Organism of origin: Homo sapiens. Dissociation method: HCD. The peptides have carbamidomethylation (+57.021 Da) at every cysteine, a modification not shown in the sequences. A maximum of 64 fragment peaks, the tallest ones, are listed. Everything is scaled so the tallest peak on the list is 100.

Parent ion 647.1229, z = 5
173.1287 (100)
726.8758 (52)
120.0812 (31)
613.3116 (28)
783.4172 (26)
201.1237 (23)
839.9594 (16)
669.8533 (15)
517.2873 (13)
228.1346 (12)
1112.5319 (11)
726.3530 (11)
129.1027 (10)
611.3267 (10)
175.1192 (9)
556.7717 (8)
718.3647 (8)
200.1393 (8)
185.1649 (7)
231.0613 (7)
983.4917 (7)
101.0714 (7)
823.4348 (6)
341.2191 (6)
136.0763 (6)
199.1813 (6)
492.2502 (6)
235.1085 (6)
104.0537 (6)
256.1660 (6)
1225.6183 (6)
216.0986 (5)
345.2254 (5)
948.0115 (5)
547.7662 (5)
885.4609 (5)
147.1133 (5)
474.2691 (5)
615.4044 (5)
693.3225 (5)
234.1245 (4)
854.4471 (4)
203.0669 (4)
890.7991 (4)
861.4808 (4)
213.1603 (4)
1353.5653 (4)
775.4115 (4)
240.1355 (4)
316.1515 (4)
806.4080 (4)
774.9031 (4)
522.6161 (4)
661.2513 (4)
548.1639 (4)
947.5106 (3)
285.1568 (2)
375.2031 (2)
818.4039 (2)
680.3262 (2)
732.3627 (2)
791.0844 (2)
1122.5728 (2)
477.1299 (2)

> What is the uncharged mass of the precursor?
Subtract 1.00728 from the m/z and multiply the result by 5: 3230.578 Da.

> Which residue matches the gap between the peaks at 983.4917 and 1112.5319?
It works out to 129.0402, which fits glutamate (E) (residue mass 129.0426).

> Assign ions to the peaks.
m/z 175.12: y1 +R
m/z 345.23: y3 +AV
m/z 474.27: y4 +E
m/z 611.33: y5 +H
m/z 726.35: y6 +D
m/z 854.45: y7 +K
m/z 983.49: y8 +E
m/z 492.25: y8++
m/z 1112.53: y9 +E
m/z 556.77: y9++
m/z 1225.62: y10 +L
m/z 613.31: y10++
m/z 669.85: y11++ +L
m/z 726.88: y12++ +N
m/z 783.42: y13++ +I
m/z 522.62: y13+++
m/z 839.96: y14++ +L
m/z 947.51: y16++ +SQ
m/z 791.08: y20+++
m/z 890.80: y23+++ +DAL
m/z 201.12: b2 +SL
m/z 316.15: b3 +D
m/z 547.77: y9-H2O++
m/z 718.36: y12-NH3++
m/z 774.90: y13-NH3++
m/z 173.13: a2
m/z 200.14: internal IN-CO
m/z 203.07: internal DS
m/z 216.10: internal SQ
m/z 228.13: internal IN
m/z 231.06: internal DD
m/z 235.11: internal SF
m/z 341.22: internal LIN
m/z 477.13: internal DDMD
m/z 101.07: Q immonium
m/z 104.05: M immonium
m/z 120.08: F immonium
m/z 775.41: y13-NH3++ iso1
m/z 948.01: y16++ iso1

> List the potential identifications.
SLDDMDALKDSFSQLINLLEEKDHEAVR, probability 0.99

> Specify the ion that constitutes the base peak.
m/z 173.1287 corresponds to a2, i.e. the first 2 residues (SL), charge 1+, minus CO.

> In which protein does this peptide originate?
ADP-ribosylation factor-like protein 15 (ARL15, Q9NXU5), residues 176 to 203.